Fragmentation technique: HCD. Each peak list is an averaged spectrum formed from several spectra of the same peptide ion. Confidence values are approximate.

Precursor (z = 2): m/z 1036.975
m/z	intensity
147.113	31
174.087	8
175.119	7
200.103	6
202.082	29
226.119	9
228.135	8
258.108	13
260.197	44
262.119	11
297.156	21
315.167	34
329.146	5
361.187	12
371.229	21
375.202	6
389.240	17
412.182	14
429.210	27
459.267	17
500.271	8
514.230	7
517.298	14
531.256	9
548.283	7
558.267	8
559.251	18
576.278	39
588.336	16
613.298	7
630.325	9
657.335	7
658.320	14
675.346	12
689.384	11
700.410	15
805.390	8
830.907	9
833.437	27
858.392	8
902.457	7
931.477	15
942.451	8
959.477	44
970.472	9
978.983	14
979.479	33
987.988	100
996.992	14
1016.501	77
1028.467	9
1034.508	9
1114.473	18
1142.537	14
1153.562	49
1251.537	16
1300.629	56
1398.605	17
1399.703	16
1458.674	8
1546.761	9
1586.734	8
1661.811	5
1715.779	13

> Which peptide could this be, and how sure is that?
NSLNFVFHGGS[Phospho]GSTAQEIK
P(correct): 0.95

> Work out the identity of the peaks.
| m/z | ion |
|---|---|
| 147.113 | y1 |
| 174.087 | a2 |
| 200.103 | internal AQ |
| 202.082 | b2 |
| 228.135 | internal LN |
| 258.108 | internal QE |
| 260.197 | y2 |
| 262.119 | internal NF |
| 297.156 | b3-H2O |
| 315.167 | b3 |
| 329.146 | internal AQE |
| 361.187 | internal NFV |
| 371.229 | y3-H2O |
| 375.202 | internal LNF |
| 389.240 | y3 |
| 412.182 | b4-NH3 |
| 429.210 | b4 |
| 500.271 | y4-NH3 |
| 517.298 | y4 |
| 548.283 | a5 |
| 558.267 | b5-H2O |
| 559.251 | b5-NH3 |
| 576.278 | b5 |
| 588.336 | y5 |
| 657.335 | b6-H2O |
| 658.320 | b6-NH3 |
| 675.346 | b6 |
| 689.384 | y6 |
| 805.390 | b7-NH3 |
| 830.907 | y16-H3PO4^2+ |
| 833.437 | y8 |
| 858.392 | b17-H3PO4^2+ |
| 902.457 | y9-H3PO4 |
| 931.477 | a8 |
| 942.451 | b8-NH3 |
| 959.477 | b8 |
| 987.988 | p-H3PO4^2+ |
| 1016.501 | b9 |
| 1028.467 | p-NH3^2+ |
| 1114.473 | y11 |
| 1142.537 | b11-H3PO4 |
| 1153.562 | y12-H3PO4 |
| 1251.537 | y12 |
| 1300.629 | y13-H3PO4 |
| 1398.605 | y13 |
| 1399.703 | y14-H3PO4 |
| 1458.674 | b15-H3PO4 |
| 1546.761 | y15-H3PO4 |
| 1586.734 | b16-H3PO4 |
| 1715.779 | b17-H3PO4 |

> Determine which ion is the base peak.
The peak at m/z 987.988 belongs to p-H3PO4^2+, i.e. the whole peptide after loss of phosphoric acid.